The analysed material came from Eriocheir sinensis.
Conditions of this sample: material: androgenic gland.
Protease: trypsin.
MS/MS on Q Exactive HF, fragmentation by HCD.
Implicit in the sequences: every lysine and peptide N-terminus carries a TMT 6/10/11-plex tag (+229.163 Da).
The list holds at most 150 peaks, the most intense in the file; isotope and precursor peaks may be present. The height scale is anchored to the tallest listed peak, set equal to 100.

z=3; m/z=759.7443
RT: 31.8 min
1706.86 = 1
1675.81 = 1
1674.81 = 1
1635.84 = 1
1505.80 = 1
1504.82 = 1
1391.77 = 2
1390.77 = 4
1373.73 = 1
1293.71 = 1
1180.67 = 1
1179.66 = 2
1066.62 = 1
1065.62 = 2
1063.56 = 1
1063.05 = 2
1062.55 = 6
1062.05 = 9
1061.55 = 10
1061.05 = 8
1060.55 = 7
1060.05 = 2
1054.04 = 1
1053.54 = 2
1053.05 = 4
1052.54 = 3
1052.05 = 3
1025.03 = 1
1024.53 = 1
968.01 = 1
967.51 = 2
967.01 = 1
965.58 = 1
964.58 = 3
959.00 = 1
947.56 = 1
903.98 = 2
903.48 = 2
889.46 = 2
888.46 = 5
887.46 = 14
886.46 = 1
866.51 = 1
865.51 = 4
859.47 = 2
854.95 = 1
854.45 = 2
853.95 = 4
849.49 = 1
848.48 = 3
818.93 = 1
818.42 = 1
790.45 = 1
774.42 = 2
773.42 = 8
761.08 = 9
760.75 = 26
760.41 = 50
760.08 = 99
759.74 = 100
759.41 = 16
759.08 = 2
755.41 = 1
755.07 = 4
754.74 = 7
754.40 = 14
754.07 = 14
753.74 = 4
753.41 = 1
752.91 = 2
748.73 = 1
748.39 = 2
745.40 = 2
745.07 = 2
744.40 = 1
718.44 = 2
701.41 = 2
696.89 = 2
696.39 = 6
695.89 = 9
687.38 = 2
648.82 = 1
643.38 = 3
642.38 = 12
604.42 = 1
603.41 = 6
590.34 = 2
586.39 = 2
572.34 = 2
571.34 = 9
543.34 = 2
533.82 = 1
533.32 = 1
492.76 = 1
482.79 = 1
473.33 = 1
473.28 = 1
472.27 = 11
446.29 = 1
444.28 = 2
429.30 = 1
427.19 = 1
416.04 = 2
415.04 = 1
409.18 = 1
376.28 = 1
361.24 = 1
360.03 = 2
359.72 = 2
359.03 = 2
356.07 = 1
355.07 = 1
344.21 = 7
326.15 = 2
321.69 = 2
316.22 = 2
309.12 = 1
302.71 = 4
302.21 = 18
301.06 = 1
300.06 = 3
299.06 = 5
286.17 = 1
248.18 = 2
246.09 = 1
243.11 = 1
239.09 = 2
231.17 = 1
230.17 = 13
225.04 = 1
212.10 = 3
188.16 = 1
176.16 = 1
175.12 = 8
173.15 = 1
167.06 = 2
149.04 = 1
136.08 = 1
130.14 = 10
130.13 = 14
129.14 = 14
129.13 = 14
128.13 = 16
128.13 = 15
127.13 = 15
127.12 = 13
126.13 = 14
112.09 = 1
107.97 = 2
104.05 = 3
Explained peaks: 175.12 = y1 +R, 603.41 = y3 +AK, 302.21 = y3^2+, 718.44 = y4 +D, 359.72 = y4^2+, 865.51 = y5 +F, 964.58 = y6 +V, 482.79 = y6^2+, 1065.62 = y7 +T, 533.32 = y7^2+, 1179.66 = y8 +N, 590.34 = y8^2+, 1293.71 = y9 +N, 1390.77 = y10 +P, 695.89 = y10^2+, 1504.82 = y11 +N, 752.91 = y11^2+, 1635.84 = y12 +M, 818.42 = y12^2+, 853.95 = y13^2+ +A, 903.48 = y14^2+ +V, 967.51 = y15^2+ +Q, 344.21 = b1 +N, 472.27 = b2 +Q, 571.34 = b3 +V, 642.38 = b4 +A, 773.42 = b5 +M, 887.46 = b6 +N, 1674.81 = b13, 586.39 = y3-17, 701.41 = y4-17, 848.48 = y5-17, 947.56 = y6-17, 1373.73 = y10-17, 687.38 = y10-17^2+, 744.40 = y11-17^2+, 959.00 = y15-17^2+, 316.22 = a1, 444.28 = a2, 543.34 = a3, 859.47 = a6, 753.74 = p-18^3+, 754.07 = p-17^3+, 759.74 = p^3+, 212.10 = NP internal, 246.09 = MN internal, 326.15 = NPN internal, 427.19 = PNNT internal, 429.30 = AK internal, 104.05 = immonium M, 112.09 = immonium R-17, 230.17 = intact tag, 126.13 = reporter, 127.12 = reporter, 127.13 = reporter, 128.13 = reporter, 128.13 = reporter, 129.13 = reporter, 129.14 = reporter, 130.13 = reporter, 130.14 = reporter, 231.17 = intact tag M+1, 302.71 = y3^2+ M+1, 473.28 = b2 M+1, 533.82 = y7^2+ M+1, 572.34 = b3 M+1, 604.42 = y3 M+1, 643.38 = b4 M+1, 696.39 = y10^2+ M+1, 696.89 = y10^2+ M+2, 753.41 = y11^2+ M+1, 754.40 = p-17^3+ M+1, 754.74 = p-17^3+ M+2, 755.07 = p-17^3+ M+3, 760.08 = p^3+ M+1, 760.41 = p^3+ M+2, 760.75 = p^3+ M+3, 774.42 = b5 M+1, 818.93 = y12^2+ M+1, 849.49 = y5-17 M+1, 854.45 = y13^2+ M+1, 854.95 = y13^2+ M+2, 866.51 = y5 M+1, 888.46 = b6 M+1, 889.46 = b6 M+2, 903.98 = y14^2+ M+1, 965.58 = y6 M+1, 968.01 = y15^2+ M+1, 1066.62 = y7 M+1, 1180.67 = y8 M+1, 1391.77 = y10 M+1, 1675.81 = b13 M+1
Best candidate: NQVAMNPNNTVFDAKR
ID confidence: 99%
Mods: only the fixed ones; Elemental formula: C92[13C]8H163N27[15N]2O29S; Precursor mass error: +0.4 ppm; Bonds covered: 14 of 15; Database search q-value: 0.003; From protein: Heat shock 70 kDa protein cognate 4 (HSP70, B5AMI7); Measured neutral mass: 2276.211 Da; Order taken from the database: A14-K15